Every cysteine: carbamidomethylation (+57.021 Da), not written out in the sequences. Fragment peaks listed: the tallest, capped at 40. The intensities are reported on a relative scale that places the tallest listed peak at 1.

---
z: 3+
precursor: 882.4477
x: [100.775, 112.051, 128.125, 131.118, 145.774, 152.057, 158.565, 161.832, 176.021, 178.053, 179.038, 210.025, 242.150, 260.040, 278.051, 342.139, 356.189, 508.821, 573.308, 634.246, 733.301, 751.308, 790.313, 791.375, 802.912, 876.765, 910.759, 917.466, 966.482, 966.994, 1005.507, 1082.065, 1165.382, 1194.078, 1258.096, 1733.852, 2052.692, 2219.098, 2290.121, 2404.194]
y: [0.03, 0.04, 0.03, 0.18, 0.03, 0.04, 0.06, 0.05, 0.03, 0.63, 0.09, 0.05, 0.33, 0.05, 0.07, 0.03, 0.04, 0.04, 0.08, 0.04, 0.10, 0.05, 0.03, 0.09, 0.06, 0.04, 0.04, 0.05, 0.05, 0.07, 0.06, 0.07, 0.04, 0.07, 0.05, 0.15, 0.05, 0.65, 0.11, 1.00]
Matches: {"IQNAGTEVVEAKAGGGSATLSMGQAAAR": 0.90}
Elemental formula: C108H185N35O40S | Error: -1.0 ppm | Cleavages seen: 8 of 27 | Observed mass: 2644.321 Da | Stretches of unproven order: I1-Q2, G5-V9, A11-A18, T19-L20, S21-M22, G23-R28
Peak assignments:
242.150  b2
356.189  b3
573.308  y6
791.375  y8
802.912  y18++
876.765  parent-NH3+++
1005.507  y10
1194.078  y26-NH3++
1258.096  y27-NH3++
1733.852  y19
2219.098  y24
2290.121  y25
2404.194  y26

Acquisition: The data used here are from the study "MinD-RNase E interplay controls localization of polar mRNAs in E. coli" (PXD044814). The sample material stems from Escherichia coli. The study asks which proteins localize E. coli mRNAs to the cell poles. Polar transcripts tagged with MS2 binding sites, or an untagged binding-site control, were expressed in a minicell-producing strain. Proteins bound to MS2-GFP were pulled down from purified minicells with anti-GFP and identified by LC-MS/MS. Experimental condition: strain: chi1488 (minicell-producing); material: minicells (cell poles); extract: anti-GFP pull-down of MS2-GFP-bound RNA, on-bead tryptic digest. The protease used was trypsin. Acquired on Q Exactive Plus. Multiply charged fragments may be listed at their singly charged m/z, since the data were charge-deconvoluted.